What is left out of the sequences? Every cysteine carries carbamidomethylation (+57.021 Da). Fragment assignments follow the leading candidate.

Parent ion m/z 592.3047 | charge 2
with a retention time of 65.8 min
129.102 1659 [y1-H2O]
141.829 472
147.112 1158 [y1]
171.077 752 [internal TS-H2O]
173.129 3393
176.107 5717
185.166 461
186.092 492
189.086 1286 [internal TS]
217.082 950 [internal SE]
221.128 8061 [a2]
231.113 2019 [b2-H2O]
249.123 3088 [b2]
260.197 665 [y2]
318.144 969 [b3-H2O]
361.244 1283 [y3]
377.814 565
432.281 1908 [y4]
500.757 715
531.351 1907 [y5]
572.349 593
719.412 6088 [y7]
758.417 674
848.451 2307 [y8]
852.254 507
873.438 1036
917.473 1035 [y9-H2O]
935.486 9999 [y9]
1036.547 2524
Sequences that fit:
  FTSEGMVATLK [high, 99%]
Molecular formula: C52H86N12O17S
Precursor mass error: -0.5 ppm
Share of listed intensity explained: 72%
Bonds covered: 8 of 10
Protein match: FABP6 (RvY_12500-1, A0A1D1VQ60)
Residues: 151-161
Measured neutral mass: 1182.595 Da
Stretches of unproven order: F1-T2, G5-M6

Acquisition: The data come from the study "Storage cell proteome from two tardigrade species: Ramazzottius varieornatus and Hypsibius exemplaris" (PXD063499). The study covers Ramazzottius varieornatus and Hypsibius exemplaris. Experimental condition: material: storage cells; treatment: starved 48 h. Enzymatic digestion was performed using trypsin. The measurements used Orbitrap Exploris 480 as the mass spectrometer and HCD for fragmentation.